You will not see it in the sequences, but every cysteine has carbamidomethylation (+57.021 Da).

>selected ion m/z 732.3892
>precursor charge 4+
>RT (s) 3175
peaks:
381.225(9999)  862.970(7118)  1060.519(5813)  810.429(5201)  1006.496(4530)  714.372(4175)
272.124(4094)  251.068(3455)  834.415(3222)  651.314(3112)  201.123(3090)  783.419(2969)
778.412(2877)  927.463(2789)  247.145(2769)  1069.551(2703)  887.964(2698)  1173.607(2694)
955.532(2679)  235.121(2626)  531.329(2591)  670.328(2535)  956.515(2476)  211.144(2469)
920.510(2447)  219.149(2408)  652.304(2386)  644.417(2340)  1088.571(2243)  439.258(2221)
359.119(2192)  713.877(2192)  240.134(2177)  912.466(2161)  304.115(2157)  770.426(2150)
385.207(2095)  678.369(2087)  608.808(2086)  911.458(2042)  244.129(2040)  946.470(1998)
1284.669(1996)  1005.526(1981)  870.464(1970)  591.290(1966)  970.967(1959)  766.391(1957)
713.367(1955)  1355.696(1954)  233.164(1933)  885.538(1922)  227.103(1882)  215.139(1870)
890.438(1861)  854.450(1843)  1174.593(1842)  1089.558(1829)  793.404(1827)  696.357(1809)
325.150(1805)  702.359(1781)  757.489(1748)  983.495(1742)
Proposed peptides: {"DGVLIPHEQVVAELAADTLDHVSSLGLK": "90%"}
Molecular formula: C129H212N34O43
Theoretical neutral mass: 2925.5448 Da
Intensity explained: 19%
Backbone bonds with an ion: 10 of 27
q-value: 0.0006
From protein: Presequence protease, mitochondrial (PMEA_00010149, A0AAU9VRW9)
Location: 596-623
Measured neutral mass: 2925.528 Da
Order not shown by the fragments: D1-V3, P6-V10, A12-E13, D17-L19, D20-K28
Identified fragments:
244.129,a3
272.124,b3
385.207,b4
678.369,y13++
713.877,y14++
770.426,y15++
810.429,y23+++
870.464,y17++
955.532,y9
1088.571,b10
1089.558,y21-NH3++
1284.669,y12
1355.696,y13

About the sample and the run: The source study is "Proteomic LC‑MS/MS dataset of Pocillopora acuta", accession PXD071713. The origin of the sample is Pocillopora acuta. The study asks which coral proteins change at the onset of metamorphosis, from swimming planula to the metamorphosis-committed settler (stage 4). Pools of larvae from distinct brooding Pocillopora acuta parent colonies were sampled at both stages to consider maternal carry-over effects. Sample conditions: material: whole larvae (pool of 10); time: stage 4 settler. The proteins had been digested by trypsin. Which instrument and fragmentation? Q Exactive HF and HCD.